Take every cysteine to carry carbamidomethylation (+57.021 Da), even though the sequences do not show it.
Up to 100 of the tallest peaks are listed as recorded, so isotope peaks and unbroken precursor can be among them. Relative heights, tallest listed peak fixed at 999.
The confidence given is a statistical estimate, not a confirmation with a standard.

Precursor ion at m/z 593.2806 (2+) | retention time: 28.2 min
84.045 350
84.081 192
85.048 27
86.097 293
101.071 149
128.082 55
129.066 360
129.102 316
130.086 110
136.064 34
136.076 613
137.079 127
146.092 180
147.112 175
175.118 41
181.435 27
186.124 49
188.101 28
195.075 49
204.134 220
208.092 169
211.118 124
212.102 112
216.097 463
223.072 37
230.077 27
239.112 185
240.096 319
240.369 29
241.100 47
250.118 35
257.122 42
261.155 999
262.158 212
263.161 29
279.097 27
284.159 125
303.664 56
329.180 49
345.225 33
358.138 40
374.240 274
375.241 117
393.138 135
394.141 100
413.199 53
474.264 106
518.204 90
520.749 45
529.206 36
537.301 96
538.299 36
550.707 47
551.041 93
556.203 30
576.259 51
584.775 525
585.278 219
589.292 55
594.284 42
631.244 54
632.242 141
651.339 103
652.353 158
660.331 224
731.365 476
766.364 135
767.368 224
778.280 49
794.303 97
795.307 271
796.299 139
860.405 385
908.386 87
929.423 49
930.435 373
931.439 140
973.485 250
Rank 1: QQYDNYIGGK [confident]
PTMs: none; Precursor error: +0.4 ppm; Bonds covered: 8 of 9; Precursor neutral mass: 1184.547 Da
Peak annotations: 84.045 [imm. Q-17], 84.081 [imm. K-17], 85.048 [imm. Q-17+i], 86.097 [imm. L/I], 101.071 [a1], 129.102 [y1-18], 130.086 [y1-17], 136.076 [imm. Y], 137.079 [imm. Y+i], 147.112 [y1], 186.124 [y2-18], 204.134 [y2], 230.077 [int DN], 239.112 [b2-18], 240.096 [b2-17], 241.100 [b2-17+i], 257.122 [b2], 261.155 [y3], 262.158 [y3+i], 263.161 [y3+2i], 279.097 [int YD], 374.240 [y4], 375.241 [y4+i], 393.138 [int YDN], 537.301 [y5], 556.203 [int YDNY], 584.775 [precursor-17^2], 585.278 [precursor-17^2+i], 631.244 [b5-18], 651.339 [y6], 766.364 [y7], 794.303 [b6-18], 795.307 [b6-17], 908.386 [b7-17], 929.423 [y8]

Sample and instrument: Organism(s): Burkholderia sp. H5.7(2011). Sample details: strain: SRS-46; genome: SAMN08567954; material: cells; treatment: untreated (no uranium); dose: 0 µM uranium; time: 1 day; medium: 4 M medium with 0.04% yeast extract. Protease used: trypsin. MS used: Q Exactive.